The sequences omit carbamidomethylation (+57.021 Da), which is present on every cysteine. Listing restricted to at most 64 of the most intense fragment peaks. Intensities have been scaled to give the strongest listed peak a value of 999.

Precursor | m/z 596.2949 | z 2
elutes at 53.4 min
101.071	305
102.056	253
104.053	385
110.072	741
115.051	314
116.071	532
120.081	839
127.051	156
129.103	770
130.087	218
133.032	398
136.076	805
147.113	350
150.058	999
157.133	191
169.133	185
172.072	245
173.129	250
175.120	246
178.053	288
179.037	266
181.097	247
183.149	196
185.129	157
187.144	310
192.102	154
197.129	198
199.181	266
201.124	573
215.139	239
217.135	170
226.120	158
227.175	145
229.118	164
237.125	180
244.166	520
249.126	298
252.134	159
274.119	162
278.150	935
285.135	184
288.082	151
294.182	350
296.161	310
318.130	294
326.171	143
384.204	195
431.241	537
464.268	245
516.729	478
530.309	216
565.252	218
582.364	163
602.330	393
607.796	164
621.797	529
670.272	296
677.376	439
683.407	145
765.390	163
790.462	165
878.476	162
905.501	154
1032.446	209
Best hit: GGGDDLFVHFK (99%)
Formula: C55H78N14O16 | Monoisotopic mass: 1190.5720 Da | Precursor error: +2.7 ppm | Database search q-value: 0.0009 | Cleavage: one end was not made by the enzyme | Residues whose order the peaks leave open: none
Assigned peaks: 120.081 [imm F], 129.103 [y1-H2O], 110.072 [imm H], 431.241 [y3], 677.376 [y5], 147.113 [y1], 294.182 [y2], 115.051 [b2], 172.072 [b3], 130.087 [y1-NH3], 530.309 [y4], 384.204 [int(FVH)], 790.462 [y6], 288.082 [int(GDD)]

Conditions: Protease for the digest: trypsin. MS instrument: Q Exactive | fragmentation: HCD.